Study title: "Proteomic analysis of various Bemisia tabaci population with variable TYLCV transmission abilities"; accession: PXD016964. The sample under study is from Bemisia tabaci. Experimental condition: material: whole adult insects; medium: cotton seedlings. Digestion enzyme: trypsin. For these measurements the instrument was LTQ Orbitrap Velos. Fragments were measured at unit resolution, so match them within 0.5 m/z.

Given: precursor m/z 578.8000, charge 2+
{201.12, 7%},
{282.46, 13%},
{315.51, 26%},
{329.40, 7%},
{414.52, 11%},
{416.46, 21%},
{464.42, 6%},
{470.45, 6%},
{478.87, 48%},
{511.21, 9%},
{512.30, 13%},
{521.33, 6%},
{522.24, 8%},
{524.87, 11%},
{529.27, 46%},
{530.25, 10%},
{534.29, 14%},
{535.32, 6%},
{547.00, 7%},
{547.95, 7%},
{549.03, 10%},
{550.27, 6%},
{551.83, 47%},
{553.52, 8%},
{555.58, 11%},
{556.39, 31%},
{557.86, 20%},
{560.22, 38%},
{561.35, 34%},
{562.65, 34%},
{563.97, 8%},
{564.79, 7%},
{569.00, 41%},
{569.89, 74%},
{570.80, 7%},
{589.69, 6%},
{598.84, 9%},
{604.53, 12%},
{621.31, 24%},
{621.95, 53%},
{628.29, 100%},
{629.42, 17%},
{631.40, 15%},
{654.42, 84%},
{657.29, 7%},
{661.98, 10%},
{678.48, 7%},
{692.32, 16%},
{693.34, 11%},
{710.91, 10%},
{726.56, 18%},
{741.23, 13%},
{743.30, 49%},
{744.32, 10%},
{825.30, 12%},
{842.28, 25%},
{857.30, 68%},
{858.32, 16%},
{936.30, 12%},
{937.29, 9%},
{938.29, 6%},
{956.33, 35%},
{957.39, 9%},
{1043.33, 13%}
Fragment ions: 628.29 y6 | 569.89 precursor-H2O^2 | 857.30 y8 | 743.30 y7 | 478.87 y9^2 | 529.27 b5 | 956.33 y9 | 842.28 b8 | 416.46 y4 | 629.42 y6 isotope | 858.32 y8 isotope | 741.23 b7 | 1043.33 y10 | 512.30 b5-NH3 | 825.30 b8-NH3 | 530.25 b5 isotope | 744.32 y7 isotope | 957.39 y9 isotope | 511.21 b5-H2O | 522.24 y10^2
Assignment: LSVNDPDTPAK 0.90
PTMs: none
Chemical formula: C49H81N13O19
Theoretical neutral mass: 1155.5772 Da
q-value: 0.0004
Source protein: Apolipoprotein D (BEMITA_LOCUS13131, A0A9P0CCE7)
Organism: Bemisia tabaci